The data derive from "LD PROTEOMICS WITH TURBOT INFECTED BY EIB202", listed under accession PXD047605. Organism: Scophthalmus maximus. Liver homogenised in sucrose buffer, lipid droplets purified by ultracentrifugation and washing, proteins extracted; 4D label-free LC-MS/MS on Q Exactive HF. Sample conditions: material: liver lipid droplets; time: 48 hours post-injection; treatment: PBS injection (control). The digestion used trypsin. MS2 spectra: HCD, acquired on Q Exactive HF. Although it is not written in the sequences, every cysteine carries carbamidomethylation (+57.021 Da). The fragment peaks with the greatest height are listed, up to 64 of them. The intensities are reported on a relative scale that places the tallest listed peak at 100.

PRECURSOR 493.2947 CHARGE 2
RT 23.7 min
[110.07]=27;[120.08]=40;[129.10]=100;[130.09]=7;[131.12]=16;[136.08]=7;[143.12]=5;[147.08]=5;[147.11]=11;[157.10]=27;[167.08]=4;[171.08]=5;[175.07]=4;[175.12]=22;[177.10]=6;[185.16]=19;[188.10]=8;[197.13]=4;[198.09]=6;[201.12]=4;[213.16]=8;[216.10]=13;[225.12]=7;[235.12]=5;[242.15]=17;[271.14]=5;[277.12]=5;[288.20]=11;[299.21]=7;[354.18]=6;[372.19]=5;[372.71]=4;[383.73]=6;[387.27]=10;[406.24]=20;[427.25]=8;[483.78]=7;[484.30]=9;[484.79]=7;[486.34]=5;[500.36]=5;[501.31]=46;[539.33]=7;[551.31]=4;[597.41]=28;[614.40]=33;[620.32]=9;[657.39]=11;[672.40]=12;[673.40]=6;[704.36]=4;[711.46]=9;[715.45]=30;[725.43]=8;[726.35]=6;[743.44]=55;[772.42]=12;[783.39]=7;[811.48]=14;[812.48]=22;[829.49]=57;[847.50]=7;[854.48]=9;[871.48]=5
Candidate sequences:
1. GVNTINVIR	almost certain, 99%
PTMs: none
Explained intensity: 47%
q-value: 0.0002
Ions assigned:
a2: 129.10
b2: 157.10
y1: 175.12
internal VI-CO: 185.16
internal NT-CO: 188.10
internal NT-H2O: 198.09
internal VI: 213.16
internal NT: 216.10
b3: 271.14
y2: 288.20
b4-H2O: 354.18
b4: 372.19
y3: 387.27
y7-H2O++: 406.24
y4: 501.31
y5: 614.40
y6: 715.45
y7: 829.49